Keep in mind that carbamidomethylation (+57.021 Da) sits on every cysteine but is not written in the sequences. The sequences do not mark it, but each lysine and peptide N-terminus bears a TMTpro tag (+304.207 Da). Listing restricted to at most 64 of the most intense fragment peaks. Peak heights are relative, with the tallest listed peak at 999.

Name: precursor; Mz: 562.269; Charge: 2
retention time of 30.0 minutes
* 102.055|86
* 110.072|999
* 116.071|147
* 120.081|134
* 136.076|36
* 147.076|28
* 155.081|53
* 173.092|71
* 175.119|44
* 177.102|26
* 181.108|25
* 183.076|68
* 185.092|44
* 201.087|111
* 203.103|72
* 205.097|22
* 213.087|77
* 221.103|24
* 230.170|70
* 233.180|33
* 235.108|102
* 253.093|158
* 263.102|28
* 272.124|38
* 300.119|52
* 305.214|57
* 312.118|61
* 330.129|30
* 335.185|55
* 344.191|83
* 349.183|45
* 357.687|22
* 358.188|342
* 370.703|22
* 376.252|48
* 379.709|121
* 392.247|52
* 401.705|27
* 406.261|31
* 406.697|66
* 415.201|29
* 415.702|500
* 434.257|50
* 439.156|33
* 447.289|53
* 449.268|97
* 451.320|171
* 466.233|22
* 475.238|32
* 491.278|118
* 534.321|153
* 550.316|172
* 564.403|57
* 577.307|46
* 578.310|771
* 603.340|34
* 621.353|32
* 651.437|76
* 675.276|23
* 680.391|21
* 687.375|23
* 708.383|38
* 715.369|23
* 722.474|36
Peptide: SGEHDFGA
Confidence: probable
Other contenders: -
Mods: only the fixed ones | Formula: C42[13C]7H71N11[15N]2O17 | Theoretical neutral mass: 1122.5266 Da | Intensity explained: 61% | Backbone bonds with an ion: 6 of 7 | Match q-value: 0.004 | Observed mass: 1122.523 Da | Residues whose order the peaks leave open: G7-A8
Ion assignments: {"y2": 147.076, "y6": 675.276, "b1": 392.247, "b2": 449.268, "b3": 578.310, "b4": 715.369, "b4^2+": 358.188, "b5^2+": 415.702, "b4-H2O^2+": 349.183, "b5-H2O^2+": 406.697, "a3": 550.316, "a4": 687.375, "internal-FG-CO": 177.102, "internal-FG": 205.097, "internal-DF-CO": 235.108, "internal-HD": 253.093, "internal-DF": 263.102, "internal-GEHD": 439.156, "immonium E": 102.055, "immonium H": 110.072, "immonium F": 120.081, "tag ion": 305.214}

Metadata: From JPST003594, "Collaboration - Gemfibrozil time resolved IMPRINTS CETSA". Source species: Homo sapiens. Recorded for this sample: strain: PC3; fraction: 18. Digest: trypsin. Instrument = Q Exactive; fragmentation = HCD.